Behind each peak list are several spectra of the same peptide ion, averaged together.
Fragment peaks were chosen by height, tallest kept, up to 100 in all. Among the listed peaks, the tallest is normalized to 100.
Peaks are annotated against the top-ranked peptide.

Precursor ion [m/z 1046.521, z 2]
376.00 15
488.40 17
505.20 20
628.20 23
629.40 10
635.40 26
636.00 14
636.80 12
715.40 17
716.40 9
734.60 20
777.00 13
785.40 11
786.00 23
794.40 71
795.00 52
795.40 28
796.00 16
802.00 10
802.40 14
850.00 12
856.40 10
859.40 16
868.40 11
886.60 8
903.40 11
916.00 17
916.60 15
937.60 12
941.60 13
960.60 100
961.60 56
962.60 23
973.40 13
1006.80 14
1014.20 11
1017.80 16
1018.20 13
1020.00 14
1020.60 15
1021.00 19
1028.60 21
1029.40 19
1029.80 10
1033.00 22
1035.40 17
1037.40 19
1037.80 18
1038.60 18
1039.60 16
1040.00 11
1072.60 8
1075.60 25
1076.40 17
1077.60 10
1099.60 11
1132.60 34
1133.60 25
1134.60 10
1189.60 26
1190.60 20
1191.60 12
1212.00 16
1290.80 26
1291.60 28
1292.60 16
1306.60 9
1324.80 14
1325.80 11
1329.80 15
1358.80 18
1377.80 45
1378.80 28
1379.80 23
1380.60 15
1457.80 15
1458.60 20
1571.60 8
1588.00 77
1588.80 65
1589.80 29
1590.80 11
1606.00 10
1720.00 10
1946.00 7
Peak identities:
mz,ion
960.60,y8+
1588.00,y14+
794.40,y14++
1588.80,y14+ isotope
961.60,y8+ isotope
1377.80,y12+
1132.60,b10+
1378.80,y12+ isotope
1189.60,y10+
635.40,y5+
1290.80,y11+
1133.60,b10+ isotope
1075.60,y9+
1190.60,y10+ isotope
505.20,b4+
734.60,y6+
1037.40,parent-H2O++
1358.80,b12+
1076.40,y9+ isotope
715.40,b6+
488.40,y4+
1457.80,b13+
376.00,b3+
802.40,b7+
903.40,b8+
1720.00,b15+
716.40,b6+ isotope
886.60,b8-NH3+
1946.00,b17+
Assignment: MMLEPLSTNDPEVFDIIK
Probability correct: 0.99
Chemical formula: C93H150N20O30S2; Theoretical neutral mass: 2091.0268 Da; Bonds covered: 12 of 17

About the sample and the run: Sampled organism(s): Danio rerio. Peptides were fragmented with CID. Fragment tolerance: 0.5 m/z.